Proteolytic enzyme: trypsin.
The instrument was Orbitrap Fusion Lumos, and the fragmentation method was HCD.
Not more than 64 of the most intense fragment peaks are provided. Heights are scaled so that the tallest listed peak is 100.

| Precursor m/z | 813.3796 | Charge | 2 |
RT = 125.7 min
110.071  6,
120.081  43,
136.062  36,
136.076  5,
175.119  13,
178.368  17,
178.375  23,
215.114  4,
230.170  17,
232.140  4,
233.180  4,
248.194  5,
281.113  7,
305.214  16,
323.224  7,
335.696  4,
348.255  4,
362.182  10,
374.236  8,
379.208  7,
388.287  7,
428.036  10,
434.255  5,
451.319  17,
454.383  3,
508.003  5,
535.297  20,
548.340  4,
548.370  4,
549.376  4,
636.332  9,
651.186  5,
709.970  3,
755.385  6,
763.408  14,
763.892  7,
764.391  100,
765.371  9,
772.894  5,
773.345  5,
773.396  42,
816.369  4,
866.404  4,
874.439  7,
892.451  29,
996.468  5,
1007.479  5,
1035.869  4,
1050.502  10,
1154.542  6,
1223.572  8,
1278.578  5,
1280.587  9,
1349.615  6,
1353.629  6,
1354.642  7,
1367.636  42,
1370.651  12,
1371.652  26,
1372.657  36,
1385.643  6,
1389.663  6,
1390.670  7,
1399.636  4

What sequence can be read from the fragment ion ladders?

Precursor (2+) at m/z 813.3796: neutral mass 1624.745 Da.

y-ion ladder, read starting at the C-terminus, from H2O plus a proton (19.018):
y1 175.119: +156.101 = R
y2 232.140: +57.021 = G
y3 379.208: +147.068 = F
y? 535.297: +156.089 = a gap, perhaps R, or G + V
y? 763.408: +228.111 = a gap, perhaps D + L/I, or E + V, or M + P
y? 892.451: +129.043 = E
y? 1007.479: +115.028 = D
y? 1154.542: +147.063 = F
From the last y ion to the whole peptide (MH+): 471.21 = S(+79.97) with the terminal +304.21

Reading, N- to C-terminus: (tmtpro)-S(ph)FDE[gap 228.111][gap 156.089]FGR (unresolved stretches are given as masses).

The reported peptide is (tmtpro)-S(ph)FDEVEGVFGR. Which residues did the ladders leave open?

228.111 = VE (calculated 228.111)
156.089 = GV (calculated 156.090)
Whole peptide: calculated 1624.746 Da, measured 1624.745.

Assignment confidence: 99%
Peaks accounted for: 175.119: y1; 232.140: y2; 379.208: y3; 535.297: y5; 763.408: y7; 892.451: y8; 1007.479: y9; 1154.542: y10; 215.114: y2-NH3; 362.182: y3-NH3; 874.439: y8-H2O; 636.332: b3-H3PO4; 765.371: b4-H3PO4; 1050.502: b7-H3PO4; 764.391: prec-H3PO4²⁺; 120.081: imm. F; 305.214: intact tag